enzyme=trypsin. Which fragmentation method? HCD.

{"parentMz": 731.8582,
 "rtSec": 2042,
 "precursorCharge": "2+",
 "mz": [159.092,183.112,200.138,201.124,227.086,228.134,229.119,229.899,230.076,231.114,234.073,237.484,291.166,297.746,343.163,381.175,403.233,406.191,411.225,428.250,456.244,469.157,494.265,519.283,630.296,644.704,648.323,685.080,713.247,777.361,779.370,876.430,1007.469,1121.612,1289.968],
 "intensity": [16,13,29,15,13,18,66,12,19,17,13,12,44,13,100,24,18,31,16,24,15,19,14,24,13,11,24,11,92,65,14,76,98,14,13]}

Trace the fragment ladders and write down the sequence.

The uncharged mass of the precursor at m/z 731.8582 (2+) is 1461.702 Da.

y series (read from the C-terminus; start 19.018, water plus a proton):
y 291.166: +272.148 = residues not identified by this step
y 406.191: +115.025 = D
y 519.283: +113.092 = L/I
y 648.323: +129.040 = E
y 777.361: +129.038 = E
y 876.430: +99.069 = V
y 1007.469: +131.039 = M
Mass difference, last y ion to MH+: 455.24 = residues not identified by this step

Stepping through the b ions from the N-terminus, beginning from a proton (1.007):
b2 229.119: +228.112 = a gap that fits D + L/I, or E + V, or M + P (order open)
b3 343.163: +114.044 = N
b4 456.244: +113.081 = L/I

Together the steps give {228.112}NLMVEELD{272.148}, with each open stretch written as its mass. Any L could be I.

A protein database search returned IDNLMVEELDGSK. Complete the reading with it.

ID accounts for the 228.112 gap (calc. 228.111).
GSK accounts for the 272.148 gap (calc. 272.148).
The whole peptide comes to 1461.702 Da, against 1461.702 measured.

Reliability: secure, 99%
Explained peaks: 291.17 y3; 406.19 y4; 519.28 y5; 648.32 y6; 777.36 y7; 876.43 y8; 1007.47 y9; 229.12 b2; 343.16 b3; 456.24 b4; 201.12 a2; 428.25 a4; 200.14 internal NL-CO; 228.13 internal NL; 230.08 internal DN